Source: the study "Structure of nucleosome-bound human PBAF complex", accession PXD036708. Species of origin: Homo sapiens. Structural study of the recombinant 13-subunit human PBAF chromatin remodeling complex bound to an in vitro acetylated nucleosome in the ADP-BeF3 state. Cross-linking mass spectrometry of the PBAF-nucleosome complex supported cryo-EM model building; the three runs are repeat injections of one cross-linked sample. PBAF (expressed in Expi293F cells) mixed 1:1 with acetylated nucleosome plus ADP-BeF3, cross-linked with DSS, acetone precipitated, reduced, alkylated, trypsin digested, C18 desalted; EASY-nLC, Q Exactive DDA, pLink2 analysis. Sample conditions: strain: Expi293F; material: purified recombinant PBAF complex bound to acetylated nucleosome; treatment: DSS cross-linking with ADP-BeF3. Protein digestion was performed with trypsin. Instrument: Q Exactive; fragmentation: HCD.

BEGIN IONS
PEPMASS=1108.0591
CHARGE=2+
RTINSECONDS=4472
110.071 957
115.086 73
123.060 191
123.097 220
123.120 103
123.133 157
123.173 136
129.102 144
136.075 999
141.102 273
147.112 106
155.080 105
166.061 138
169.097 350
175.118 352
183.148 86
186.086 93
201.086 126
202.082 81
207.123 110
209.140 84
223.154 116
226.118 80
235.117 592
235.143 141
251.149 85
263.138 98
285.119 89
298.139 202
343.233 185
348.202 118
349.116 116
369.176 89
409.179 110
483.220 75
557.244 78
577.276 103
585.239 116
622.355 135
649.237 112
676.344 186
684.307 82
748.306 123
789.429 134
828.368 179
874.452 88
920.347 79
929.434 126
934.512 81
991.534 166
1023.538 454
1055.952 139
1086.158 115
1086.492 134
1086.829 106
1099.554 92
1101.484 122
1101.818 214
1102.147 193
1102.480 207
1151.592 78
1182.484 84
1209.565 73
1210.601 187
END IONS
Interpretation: PSGGAGASGGAGAAAALGPGGTPGPPVR [60%]
Assignments:
ion	m/z
y1	175.118
y6	622.355
y10	934.512
y11	991.534
b6-H2O	409.179
p-NH3++	1099.554